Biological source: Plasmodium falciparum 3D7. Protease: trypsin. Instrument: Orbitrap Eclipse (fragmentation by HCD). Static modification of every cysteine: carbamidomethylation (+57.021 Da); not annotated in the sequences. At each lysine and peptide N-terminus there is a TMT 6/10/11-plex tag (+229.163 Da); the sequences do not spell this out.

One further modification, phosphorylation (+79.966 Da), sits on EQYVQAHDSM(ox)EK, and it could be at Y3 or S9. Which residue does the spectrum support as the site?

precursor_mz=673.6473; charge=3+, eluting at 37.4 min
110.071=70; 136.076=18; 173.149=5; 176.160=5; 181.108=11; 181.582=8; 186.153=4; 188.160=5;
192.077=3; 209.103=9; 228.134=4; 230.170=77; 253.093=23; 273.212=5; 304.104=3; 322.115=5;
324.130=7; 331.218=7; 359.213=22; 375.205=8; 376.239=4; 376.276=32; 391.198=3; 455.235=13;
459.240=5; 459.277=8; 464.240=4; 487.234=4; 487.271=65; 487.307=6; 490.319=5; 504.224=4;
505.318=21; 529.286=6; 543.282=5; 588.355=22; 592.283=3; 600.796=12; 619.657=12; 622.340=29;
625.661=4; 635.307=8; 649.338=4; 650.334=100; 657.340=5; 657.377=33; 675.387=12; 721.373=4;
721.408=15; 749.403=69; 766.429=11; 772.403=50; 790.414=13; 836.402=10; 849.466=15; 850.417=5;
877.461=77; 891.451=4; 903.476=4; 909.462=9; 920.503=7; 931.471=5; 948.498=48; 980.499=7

The answer is S9, corresponding to EQYVQAHDS(ph)M(ox)EK. A fit to b3+ at 650.334, b4+ at 749.403 and b5+ at 877.461 is obtained with S9 and not with Y3.

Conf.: 0.99
Annotation:
650.33  b3+
230.17  tag ion
877.46  b5+
110.07  imm(H)
749.40  b4+
487.27  b2+
948.50  b6+
376.28  y1+
622.34  a3+
253.09  int. HD
359.21  b1+
588.36  y3-CH4SO+
505.32  y2+
136.08  imm(Y)
721.41  a4+
849.47  a5+
600.80  b8++
181.11  int. AH-CO
836.40  y5-H3PO4+
209.10  int. AH
635.31  b9-H3PO4++
459.28  a2+
331.22  a1+
920.50  a6+
324.13  int. AHD
487.31  y2-H2O+
931.47  b6-NH3+
543.28  b7++
487.23  y6-H3PO4++
228.13  int. VQ
721.37  y4-H3PO4+
592.28  b8-NH3++
391.20  int. QYV